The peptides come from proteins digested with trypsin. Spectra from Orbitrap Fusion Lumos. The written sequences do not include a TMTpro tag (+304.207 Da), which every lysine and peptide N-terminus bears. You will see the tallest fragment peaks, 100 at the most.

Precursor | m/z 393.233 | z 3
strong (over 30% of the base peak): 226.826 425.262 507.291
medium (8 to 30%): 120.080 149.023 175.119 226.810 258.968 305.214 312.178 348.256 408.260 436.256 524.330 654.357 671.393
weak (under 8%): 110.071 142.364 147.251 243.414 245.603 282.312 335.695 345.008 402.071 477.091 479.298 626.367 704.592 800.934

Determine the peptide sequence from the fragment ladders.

The precursor ion at m/z 393.233 carries charge 3+, so its neutral mass is 1176.677 Da.

y-ion series, C-terminus onward, starting at 19.018 (water plus a proton):
y1 175.119: +156.101 = R
y2 312.178: +137.059 = H
y3 425.262: +113.084 = L/I
y4 524.330: +99.068 = V
y5 671.393: +147.063 = F
Taking the last y ion from MH+ leaves 506.29 = a mass that would fit A + M, or C + V, or T + T, after taking off the terminal +304.21

b fragments, read from the N-terminus, starting with one proton (1.007):
b1 436.256: +435.249 = M with the terminal +304.21
b2 507.291: +71.035 = A
b3 654.357: +147.066 = F

matched_peptide = MAFVLHR; calculated_mass = 1176.676 Da. Note that the steps do not separate L from I.

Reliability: 0.99
Ions assigned:
- 110.07: Imm-H
- 120.08: Imm-F
- 175.12: y1
- 305.21: tag ion
- 312.18: y2
- 408.26: a1
- 425.26: y3
- 436.26: b1
- 479.30: a2
- 507.29: b2
- 524.33: y4
- 626.37: a3
- 654.36: b3
- 671.39: y5